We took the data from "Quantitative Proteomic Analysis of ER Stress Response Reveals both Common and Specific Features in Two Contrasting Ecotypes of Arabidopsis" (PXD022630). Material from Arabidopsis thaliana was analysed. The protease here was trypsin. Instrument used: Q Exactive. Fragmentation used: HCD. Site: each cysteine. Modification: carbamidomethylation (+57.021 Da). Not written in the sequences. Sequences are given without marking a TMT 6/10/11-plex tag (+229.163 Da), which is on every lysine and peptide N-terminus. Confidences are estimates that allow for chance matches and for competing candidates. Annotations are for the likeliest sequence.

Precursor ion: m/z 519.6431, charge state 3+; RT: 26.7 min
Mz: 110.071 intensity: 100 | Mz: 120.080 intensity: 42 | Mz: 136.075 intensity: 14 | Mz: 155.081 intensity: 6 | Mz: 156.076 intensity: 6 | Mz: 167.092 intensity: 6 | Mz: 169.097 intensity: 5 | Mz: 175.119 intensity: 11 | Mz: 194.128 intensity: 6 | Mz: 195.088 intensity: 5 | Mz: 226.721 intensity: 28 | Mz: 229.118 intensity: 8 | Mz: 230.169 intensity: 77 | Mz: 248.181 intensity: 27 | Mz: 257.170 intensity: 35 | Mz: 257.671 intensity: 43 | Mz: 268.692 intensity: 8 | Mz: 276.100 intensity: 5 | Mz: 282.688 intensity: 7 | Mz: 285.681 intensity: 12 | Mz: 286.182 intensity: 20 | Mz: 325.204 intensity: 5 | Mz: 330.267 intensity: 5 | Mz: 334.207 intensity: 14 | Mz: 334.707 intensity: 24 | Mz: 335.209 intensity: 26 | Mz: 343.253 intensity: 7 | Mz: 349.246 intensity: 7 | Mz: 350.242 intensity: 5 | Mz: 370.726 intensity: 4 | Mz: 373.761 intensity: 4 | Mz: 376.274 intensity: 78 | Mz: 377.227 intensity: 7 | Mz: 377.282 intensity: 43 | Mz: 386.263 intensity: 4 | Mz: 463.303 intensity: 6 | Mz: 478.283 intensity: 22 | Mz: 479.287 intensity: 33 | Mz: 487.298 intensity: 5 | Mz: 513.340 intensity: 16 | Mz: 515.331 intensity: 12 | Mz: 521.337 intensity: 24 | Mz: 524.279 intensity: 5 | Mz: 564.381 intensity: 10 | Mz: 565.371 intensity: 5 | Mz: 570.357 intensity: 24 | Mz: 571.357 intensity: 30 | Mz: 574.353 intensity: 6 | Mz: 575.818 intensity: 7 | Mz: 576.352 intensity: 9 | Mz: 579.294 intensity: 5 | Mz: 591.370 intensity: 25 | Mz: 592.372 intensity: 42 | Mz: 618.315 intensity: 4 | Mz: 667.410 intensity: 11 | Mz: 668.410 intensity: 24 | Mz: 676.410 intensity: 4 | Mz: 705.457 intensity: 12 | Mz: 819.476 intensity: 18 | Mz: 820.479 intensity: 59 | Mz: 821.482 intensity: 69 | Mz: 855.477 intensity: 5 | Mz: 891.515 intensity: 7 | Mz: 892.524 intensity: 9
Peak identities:
376.274  y1
513.340  y2
257.170  y2++
570.357  y3
285.681  y3++
667.410  y4
334.207  y4++
478.283  b2
591.370  b3
819.476  b5
349.246  a1
110.071  H immonium
120.080  F immonium
230.169  tag ion
377.282  y1 M+1
Peptide call: FTILDAPGHK 99%
Elemental formula: C67[13C]8H119N15[15N]2O18
Matched intensity: 43%
Cleavages seen: 7 of 9
Observed mass: 1555.907 Da
Stretches of unproven order: F1-T2, L4-D5